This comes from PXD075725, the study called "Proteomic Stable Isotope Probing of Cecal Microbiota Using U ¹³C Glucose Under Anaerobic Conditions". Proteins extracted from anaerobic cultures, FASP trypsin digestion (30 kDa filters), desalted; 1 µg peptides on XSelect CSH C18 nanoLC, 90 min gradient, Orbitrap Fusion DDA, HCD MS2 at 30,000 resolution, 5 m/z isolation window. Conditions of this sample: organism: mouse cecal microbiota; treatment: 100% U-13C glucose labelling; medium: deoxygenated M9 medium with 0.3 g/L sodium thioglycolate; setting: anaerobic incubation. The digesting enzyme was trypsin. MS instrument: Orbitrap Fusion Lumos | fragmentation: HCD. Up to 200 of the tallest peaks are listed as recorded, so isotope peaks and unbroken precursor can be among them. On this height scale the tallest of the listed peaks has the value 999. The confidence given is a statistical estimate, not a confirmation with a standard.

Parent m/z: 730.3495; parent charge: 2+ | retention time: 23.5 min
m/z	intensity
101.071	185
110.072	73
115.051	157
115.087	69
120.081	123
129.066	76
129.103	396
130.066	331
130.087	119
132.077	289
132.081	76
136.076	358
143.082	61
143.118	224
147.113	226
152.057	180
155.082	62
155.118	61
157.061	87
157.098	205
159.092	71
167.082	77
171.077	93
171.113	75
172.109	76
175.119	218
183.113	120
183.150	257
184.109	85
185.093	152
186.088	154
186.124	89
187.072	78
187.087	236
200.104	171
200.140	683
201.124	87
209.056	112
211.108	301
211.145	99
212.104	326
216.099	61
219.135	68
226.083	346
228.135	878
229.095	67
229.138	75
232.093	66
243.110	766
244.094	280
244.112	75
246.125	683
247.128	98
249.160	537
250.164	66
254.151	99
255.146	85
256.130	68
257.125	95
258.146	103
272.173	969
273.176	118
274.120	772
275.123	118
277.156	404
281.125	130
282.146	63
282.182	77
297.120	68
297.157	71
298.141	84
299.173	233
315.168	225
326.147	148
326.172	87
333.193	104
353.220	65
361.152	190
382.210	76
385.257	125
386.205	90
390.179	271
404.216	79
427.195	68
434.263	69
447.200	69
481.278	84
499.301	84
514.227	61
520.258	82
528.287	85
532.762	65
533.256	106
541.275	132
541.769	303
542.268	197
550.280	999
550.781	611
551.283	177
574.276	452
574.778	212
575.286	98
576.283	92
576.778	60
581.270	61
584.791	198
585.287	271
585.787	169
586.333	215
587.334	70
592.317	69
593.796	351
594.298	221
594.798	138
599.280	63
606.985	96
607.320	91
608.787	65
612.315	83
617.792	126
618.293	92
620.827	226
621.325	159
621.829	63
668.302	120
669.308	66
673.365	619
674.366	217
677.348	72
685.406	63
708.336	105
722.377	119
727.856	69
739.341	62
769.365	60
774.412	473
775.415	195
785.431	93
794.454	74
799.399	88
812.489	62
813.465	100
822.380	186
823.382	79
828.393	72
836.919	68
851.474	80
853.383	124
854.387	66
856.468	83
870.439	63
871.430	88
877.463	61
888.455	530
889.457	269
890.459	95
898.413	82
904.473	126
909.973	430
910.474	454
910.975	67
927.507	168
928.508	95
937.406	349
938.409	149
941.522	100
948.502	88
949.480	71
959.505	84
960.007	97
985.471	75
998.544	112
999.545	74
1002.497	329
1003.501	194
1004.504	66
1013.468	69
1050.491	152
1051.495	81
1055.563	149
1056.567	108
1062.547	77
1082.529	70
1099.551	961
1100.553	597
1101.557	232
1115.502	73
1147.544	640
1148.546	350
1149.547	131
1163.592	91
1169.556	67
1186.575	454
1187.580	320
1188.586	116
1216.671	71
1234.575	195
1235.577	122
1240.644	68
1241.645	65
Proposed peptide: SWSPNNTSSNIPR
Assignment confidence: very strong, 99%
Modifications: none
Elemental formula: C61H94N20O22
Calculated mass: 1458.6852 Da
Error: -0.5 ppm
Share of listed intensity explained: 39%
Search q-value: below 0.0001
Observed mass: 1458.684 Da
What each peak is: y1 (175.119), y2 (272.173), y3 (385.257), y4 (499.301), y5 (586.333), y6 (673.365), y7 (774.412), y8 (888.455), y9 (1002.497), y10 (1099.551), y10(2+) (550.280), y11 (1186.575), y11(2+) (593.796), b2 (274.120), b3 (361.152), y2-NH3 (255.146), y8-H2O (870.439), y8-NH3 (871.430), y9-NH3 (985.471), y10-NH3 (1082.529), y10-H2O(2+) (541.275), y10-NH3(2+) (541.769), y11-NH3 (1169.556), y11-H2O(2+) (584.791), y11-NH3(2+) (585.287), a2 (246.125), int SNI-H2O (297.157), int SNI (315.168), int PNN (326.147), int PNNT (427.195), int PNNTS (514.227), immonium W (159.092), a2 iso1 (247.128), y2 iso1 (273.176), b2 iso1 (275.123), y10-NH3(2+) iso1 (542.268), y10(2+) iso1 (550.781), y10(2+) iso2 (551.283), y11-NH3(2+) iso1 (585.787), y5 iso1 (587.334), y11(2+) iso1 (594.298), y11(2+) iso2 (594.798), y6 iso1 (674.366), y7 iso1 (775.415), y8 iso1 (889.457), y8 iso2 (890.459), y9 iso1 (1003.501), y9 iso2 (1004.504), y10 iso1 (1100.553), y10 iso2 (1101.557), y11 iso1 (1187.580), y11 iso2 (1188.586)